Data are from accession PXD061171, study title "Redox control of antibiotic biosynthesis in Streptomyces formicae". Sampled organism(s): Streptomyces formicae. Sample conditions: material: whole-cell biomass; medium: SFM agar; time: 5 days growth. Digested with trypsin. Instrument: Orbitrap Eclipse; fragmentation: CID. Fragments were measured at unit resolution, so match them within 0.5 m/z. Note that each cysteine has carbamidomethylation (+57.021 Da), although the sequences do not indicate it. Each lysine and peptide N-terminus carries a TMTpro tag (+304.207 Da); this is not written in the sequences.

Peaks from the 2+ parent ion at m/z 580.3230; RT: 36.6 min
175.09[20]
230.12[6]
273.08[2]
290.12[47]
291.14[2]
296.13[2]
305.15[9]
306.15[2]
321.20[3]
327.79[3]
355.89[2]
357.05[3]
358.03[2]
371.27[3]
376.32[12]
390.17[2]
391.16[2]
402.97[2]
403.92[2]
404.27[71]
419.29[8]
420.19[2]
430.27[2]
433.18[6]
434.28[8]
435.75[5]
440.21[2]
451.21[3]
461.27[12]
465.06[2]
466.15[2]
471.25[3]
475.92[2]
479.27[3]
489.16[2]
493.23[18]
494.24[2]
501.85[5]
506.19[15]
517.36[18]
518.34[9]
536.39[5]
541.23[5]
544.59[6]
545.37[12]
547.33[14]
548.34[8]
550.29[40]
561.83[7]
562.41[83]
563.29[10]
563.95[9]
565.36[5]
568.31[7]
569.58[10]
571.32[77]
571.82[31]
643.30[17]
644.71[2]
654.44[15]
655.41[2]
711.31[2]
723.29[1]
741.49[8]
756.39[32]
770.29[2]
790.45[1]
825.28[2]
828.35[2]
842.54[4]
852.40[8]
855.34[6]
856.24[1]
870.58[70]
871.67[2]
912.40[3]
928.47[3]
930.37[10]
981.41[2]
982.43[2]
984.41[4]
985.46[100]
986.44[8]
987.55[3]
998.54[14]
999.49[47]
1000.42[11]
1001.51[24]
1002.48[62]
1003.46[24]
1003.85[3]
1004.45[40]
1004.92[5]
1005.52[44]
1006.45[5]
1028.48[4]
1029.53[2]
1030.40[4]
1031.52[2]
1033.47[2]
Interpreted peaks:
175.09 → y1 +R
290.12 → y2 +D
419.29 → y3 +E
506.19 → y4 +S
643.30 → y5 +H
756.39 → y6 +L
404.27 → b1 +V
517.36 → b2 +L
654.44 → b3 +H
741.49 → b4 +S
870.58 → b5 +E
985.46 → b6 +D
493.23 → b6^2
273.08 → y2-17
852.40 → b5-18
376.32 → a1
842.54 → a5
571.32 → parent-18^2
420.19 → y3 13C
655.41 → b3 13C
871.67 → b5 13C
986.44 → b6 13C
Peptide call: VLHSEDR, probability 99%
Modified residues: only the fixed ones
Formula: C43[13C]7H83N13[15N]2O16
Matched intensity: 44%
Protein: Putative oxidoreductase (Putative secreted protein) (KY5_7082, A0A291QJV4)
Residues: 232-238
Precursor neutral mass: 1158.631 Da